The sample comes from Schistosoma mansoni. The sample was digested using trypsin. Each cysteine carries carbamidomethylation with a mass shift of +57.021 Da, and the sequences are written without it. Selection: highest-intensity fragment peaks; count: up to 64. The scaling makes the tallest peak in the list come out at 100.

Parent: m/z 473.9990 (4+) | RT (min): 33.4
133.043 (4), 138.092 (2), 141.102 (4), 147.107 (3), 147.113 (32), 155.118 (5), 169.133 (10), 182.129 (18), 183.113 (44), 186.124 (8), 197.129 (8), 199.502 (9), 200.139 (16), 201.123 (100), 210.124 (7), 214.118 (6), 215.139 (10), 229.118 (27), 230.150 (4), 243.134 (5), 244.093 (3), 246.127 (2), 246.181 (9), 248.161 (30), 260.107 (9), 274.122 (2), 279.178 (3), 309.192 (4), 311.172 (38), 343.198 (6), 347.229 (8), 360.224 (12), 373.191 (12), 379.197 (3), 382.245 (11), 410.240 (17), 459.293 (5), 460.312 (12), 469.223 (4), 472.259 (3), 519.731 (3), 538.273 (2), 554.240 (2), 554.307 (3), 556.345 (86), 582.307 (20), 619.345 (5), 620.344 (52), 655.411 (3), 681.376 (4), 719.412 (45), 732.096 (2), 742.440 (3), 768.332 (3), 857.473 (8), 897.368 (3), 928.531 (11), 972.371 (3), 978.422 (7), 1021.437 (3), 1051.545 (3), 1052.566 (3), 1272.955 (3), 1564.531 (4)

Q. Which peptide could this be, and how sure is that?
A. IDLENEKGHDSVPVNVK
How sure: 99%

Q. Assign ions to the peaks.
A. 147.11 = y1, 246.18 = y2, 360.22 = y3, 459.29 = y4, 230.15 = y4++, 556.35 = y5, 655.41 = y6, 742.44 = y7, 857.47 = y8, 1051.55 = y10, 229.12 = b2, 343.20 = y3-NH3, 201.12 = a2, 311.17 = int PVN, 410.24 = int VPVN
Further peaks fit a co-eluting peptide: QVVCLVTK [z=2] - 248.16 = y2, 347.23 = y3, 460.31 = y4, 620.34 = y5, 719.41 = y6